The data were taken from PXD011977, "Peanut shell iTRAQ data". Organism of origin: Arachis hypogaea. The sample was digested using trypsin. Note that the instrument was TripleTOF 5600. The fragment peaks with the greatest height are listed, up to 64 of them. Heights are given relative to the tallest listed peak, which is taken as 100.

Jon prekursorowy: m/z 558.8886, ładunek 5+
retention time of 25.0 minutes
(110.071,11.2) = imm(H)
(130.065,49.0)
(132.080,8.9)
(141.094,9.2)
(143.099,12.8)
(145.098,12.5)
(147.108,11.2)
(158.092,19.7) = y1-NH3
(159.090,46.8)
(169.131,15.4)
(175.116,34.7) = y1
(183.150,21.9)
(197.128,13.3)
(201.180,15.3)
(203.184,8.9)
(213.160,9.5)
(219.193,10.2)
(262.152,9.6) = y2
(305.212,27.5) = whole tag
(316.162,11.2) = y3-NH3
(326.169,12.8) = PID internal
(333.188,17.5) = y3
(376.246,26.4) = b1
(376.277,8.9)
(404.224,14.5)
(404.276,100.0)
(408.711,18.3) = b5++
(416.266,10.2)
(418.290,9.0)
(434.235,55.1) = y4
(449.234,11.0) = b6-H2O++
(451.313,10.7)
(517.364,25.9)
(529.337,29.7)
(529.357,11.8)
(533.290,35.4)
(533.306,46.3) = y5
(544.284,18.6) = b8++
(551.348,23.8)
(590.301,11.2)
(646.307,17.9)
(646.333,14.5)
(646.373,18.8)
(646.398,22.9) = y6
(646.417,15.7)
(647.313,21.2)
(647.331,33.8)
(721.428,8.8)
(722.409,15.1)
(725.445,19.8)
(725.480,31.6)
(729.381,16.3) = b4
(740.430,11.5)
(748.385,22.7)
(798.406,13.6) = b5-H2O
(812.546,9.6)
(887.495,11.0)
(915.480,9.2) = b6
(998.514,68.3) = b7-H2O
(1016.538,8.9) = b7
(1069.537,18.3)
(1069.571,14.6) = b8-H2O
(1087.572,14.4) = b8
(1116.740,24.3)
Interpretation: (+304.21)-AHTDSVTAIATPIDNSDMIVTASR, 0.99
Modified residues: an iTRAQ 8-plex tag on the N-terminus | Formula: C110[13C]7H196N33[15N]O42S | Calculated mass: 2789.4172 Da | Matched intensity: 37% | Cleavages seen: 12 of 23 | Protein: Uncharacterized protein (Ahy_B05g075272, A0A444Z0X7) | Organism: Arachis hypogaea